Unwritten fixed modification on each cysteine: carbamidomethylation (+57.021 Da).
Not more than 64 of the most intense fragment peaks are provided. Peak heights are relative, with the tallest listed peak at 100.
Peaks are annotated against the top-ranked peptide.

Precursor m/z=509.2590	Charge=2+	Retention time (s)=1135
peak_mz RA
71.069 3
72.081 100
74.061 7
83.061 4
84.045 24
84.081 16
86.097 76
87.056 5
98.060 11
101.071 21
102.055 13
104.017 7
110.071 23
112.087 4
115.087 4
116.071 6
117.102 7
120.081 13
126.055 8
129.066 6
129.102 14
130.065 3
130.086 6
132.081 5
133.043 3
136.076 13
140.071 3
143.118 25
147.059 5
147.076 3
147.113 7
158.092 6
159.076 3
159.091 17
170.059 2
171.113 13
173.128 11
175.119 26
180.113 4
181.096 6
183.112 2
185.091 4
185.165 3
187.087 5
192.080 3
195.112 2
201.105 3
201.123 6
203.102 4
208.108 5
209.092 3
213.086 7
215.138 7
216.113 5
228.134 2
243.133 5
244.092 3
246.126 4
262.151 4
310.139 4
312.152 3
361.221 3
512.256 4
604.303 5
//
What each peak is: 72.081 = imm. V | 84.045 = imm. E-H2O | 87.056 = imm. N | 102.055 = imm. E | 112.087 = imm. R-NH3 | 143.118 = a2 | 158.092 = y1-NH3 | 159.091 = imm. W | 171.113 = b2 | 175.119 = y1 | 228.134 = b3 | 262.151 = y2 | 361.221 = y3 | 604.303 = y5
Proposed peptide: VAGWNEVSR [secure, 99%]
PTMs: none
Chemical formula: C44H68N14O14
Theoretical neutral mass: 1016.5039 Da
Intensity explained: 39%
From protein: Polycystin-1 (PKD1, P98161)
Protein's organism: Homo sapiens
Neutral mass: 1016.503 Da

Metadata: The sample was sourced from Homo sapiens. Protein digestion was performed with trypsin. Spectra were acquired by HCD fragmentation.